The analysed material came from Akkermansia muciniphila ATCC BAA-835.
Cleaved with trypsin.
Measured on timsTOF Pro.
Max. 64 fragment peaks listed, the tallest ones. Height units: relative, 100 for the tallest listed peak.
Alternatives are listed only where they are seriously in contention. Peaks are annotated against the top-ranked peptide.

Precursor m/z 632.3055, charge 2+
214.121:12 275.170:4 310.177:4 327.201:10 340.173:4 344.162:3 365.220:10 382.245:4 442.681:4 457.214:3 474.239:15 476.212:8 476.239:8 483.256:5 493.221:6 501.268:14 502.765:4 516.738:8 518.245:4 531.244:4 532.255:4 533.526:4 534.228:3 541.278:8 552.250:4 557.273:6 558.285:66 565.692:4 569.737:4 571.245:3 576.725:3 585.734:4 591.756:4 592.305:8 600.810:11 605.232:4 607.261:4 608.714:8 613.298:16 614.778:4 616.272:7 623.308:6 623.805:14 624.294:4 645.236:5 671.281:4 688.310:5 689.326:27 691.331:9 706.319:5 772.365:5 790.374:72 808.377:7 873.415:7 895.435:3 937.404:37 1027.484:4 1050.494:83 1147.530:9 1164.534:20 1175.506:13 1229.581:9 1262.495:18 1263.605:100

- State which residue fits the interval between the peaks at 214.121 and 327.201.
  The spacing comes out at 113.080. That corresponds to leucine or isoleucine (L/I), residue mass 113.084.

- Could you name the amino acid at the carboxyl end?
  That is lysine (K).

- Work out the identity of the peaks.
  275.170 is y(3) +GAK, 501.268 is y(5) +PE, 558.285 is y(6) +G, 689.326 is y(7) +M, 790.374 is y(8) +T, 937.404 is y(9) +M[Oxidation], 1050.494 is y(10) +L, 1164.534 is y(11) +N, 214.121 is b(2) +VN, 327.201 is b(3) +L, 474.239 is b(4) +M[Oxidation], 706.319 is b(6) +TM, 483.256 is y(5)-H2O, 772.365 is y(8)-H2O, 873.415 is y(9)-CH4SO, 516.738 is y(10)-H2O++, 310.177 is b(3)-NH3, 457.214 is b(4)-NH3, 557.273 is b(5)-H2O, 688.310 is b(6)-H2O, 623.308 is precursor-H2O++, 1263.605 is precursor, 476.212 is internal NLM[Oxidation]T

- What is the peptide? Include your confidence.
  VNLM[Oxidation]TMGPEGAK (firm)